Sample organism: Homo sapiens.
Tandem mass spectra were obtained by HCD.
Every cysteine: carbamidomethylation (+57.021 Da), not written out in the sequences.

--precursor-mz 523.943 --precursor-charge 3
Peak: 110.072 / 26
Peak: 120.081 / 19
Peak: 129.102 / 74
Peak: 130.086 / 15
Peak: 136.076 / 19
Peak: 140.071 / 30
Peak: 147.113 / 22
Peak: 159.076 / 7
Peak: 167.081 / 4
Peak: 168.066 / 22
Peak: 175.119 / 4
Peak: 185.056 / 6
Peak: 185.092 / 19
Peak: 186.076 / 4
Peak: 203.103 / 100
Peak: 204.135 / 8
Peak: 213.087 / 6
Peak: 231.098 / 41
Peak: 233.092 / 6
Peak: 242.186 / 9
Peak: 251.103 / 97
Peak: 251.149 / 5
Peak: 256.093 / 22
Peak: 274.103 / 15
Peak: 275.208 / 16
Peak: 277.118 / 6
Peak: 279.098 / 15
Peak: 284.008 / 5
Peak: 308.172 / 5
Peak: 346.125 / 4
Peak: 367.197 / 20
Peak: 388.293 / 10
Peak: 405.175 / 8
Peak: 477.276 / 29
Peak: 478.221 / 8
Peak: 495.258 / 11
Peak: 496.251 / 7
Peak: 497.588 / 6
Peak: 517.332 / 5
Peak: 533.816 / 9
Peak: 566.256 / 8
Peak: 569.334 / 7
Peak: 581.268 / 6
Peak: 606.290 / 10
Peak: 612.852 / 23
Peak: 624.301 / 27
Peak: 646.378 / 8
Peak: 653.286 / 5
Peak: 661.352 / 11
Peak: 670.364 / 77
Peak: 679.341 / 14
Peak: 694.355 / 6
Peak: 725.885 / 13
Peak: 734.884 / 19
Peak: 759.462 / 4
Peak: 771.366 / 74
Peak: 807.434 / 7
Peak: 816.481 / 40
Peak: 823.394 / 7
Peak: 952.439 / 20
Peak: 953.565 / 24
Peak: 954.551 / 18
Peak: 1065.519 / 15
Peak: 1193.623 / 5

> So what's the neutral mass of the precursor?
The value is 1568.807 Da, the product of (m/z − 1.00728) and 3.

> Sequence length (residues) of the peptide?
It contains 14 residues.

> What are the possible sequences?
- TEDSALHGIEELKK: high

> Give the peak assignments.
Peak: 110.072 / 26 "imm H"
Peak: 120.081 / 19 "unknown"
Peak: 129.102 / 74 "y(1)-H2O"
Peak: 130.086 / 15 "y(1)-NH3"
Peak: 136.076 / 19 "unknown"
Peak: 140.071 / 30 "unknown"
Peak: 147.113 / 22 "y(1)"
Peak: 159.076 / 7 "int SA"
Peak: 167.081 / 4 "unknown"
Peak: 168.066 / 22 "unknown"
Peak: 175.119 / 4 "unknown"
Peak: 185.056 / 6 "unknown"
Peak: 185.092 / 19 "unknown"
Peak: 186.076 / 4 "unknown"
Peak: 203.103 / 100 "a(2)"
Peak: 204.135 / 8 "unknown"
Peak: 213.087 / 6 "b(2)-H2O"
Peak: 231.098 / 41 "b(2)"
Peak: 233.092 / 6 "unknown"
Peak: 242.186 / 9 "int LK"
Peak: 251.103 / 97 "unknown"
Peak: 251.149 / 5 "int LH"
Peak: 256.093 / 22 "int DSA-H2O"
Peak: 274.103 / 15 "int DSA"
Peak: 275.208 / 16 "y(2)"
Peak: 277.118 / 6 "unknown"
Peak: 279.098 / 15 "unknown"
Peak: 284.008 / 5 "unknown"
Peak: 308.172 / 5 "int LHG"
Peak: 346.125 / 4 "b(3)"
Peak: 367.197 / 20 "unknown"
Peak: 388.293 / 10 "y(3)"
Peak: 405.175 / 8 "unknown"
Peak: 477.276 / 29 "y(8)^2+"
Peak: 478.221 / 8 "unknown"
Peak: 495.258 / 11 "unknown"
Peak: 496.251 / 7 "unknown"
Peak: 497.588 / 6 "unknown"
Peak: 517.332 / 5 "y(4)"
Peak: 533.816 / 9 "y(9)^2+"
Peak: 566.256 / 8 "unknown"
Peak: 569.334 / 7 "y(10)^2+"
Peak: 581.268 / 6 "unknown"
Peak: 606.290 / 10 "unknown"
Peak: 612.852 / 23 "y(11)^2+"
Peak: 624.301 / 27 "unknown"
Peak: 646.378 / 8 "y(5)"
Peak: 653.286 / 5 "unknown"
Peak: 661.352 / 11 "y(12)-H2O^2+"
Peak: 670.364 / 77 "y(12)^2+"
Peak: 679.341 / 14 "unknown"
Peak: 694.355 / 6 "unknown"
Peak: 725.885 / 13 "y(13)-H2O^2+"
Peak: 734.884 / 19 "y(13)^2+"
Peak: 759.462 / 4 "y(6)"
Peak: 771.366 / 74 "unknown"
Peak: 807.434 / 7 "unknown"
Peak: 816.481 / 40 "y(7)"
Peak: 823.394 / 7 "unknown"
Peak: 952.439 / 20 "unknown"
Peak: 953.565 / 24 "unknown"
Peak: 954.551 / 18 "unknown"
Peak: 1065.519 / 15 "unknown"
Peak: 1193.623 / 5 "unknown"